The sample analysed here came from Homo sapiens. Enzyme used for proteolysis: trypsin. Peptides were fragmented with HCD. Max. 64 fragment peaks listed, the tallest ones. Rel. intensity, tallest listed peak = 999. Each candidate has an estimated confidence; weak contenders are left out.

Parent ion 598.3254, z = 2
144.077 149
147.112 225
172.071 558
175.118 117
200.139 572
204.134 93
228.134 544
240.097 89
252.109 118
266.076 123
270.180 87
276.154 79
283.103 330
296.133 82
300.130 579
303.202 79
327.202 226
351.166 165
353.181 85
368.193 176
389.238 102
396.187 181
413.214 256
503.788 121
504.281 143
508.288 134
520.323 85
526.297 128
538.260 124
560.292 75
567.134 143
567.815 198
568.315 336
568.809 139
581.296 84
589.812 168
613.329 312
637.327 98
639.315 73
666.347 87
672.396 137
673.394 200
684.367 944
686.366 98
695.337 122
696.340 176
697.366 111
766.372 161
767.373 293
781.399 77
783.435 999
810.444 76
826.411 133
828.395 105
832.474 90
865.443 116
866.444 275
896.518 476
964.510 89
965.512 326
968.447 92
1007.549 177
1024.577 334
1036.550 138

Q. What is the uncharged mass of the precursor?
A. With 1.00728 as the proton mass, (m/z − 1.00728) × 2 = 1194.636 Da.

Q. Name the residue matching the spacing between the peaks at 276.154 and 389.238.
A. The gap comes to 113.084. The residue that fits is leucine or isoleucine (L/I), residue mass 113.084.

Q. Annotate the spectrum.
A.
- a1, 144.077
- y1, 147.112
- b1, 172.071
- y2, 276.154
- b2-NH3, 283.103
- ASH internal, 296.133
- b2, 300.130
- y3, 389.238
- b3-NH3, 396.187
- b3, 413.214
- y9-H2O 2+, 503.788
- y9-NH3 2+, 504.281
- y4-H2O, 508.288
- y4, 526.297
- prec-NH3 2+, 589.812
- y5, 613.329
- y6, 684.367
- y7, 783.435
- y8, 896.518
- y9-NH3, 1007.549
- y9, 1024.577

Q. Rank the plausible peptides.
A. (+43.01)-QQLVASHLEK
ID confidence: confident

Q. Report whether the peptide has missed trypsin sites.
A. None were missed.

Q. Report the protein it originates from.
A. Dynactin subunit 2 (DCTN2, Q13561), residues 147 to 156.

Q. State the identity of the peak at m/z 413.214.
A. Ion b3 is the peak at m/z 413.214: the first 3 residues (QQL), charge 1+.

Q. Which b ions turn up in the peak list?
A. b1, b2 and b3.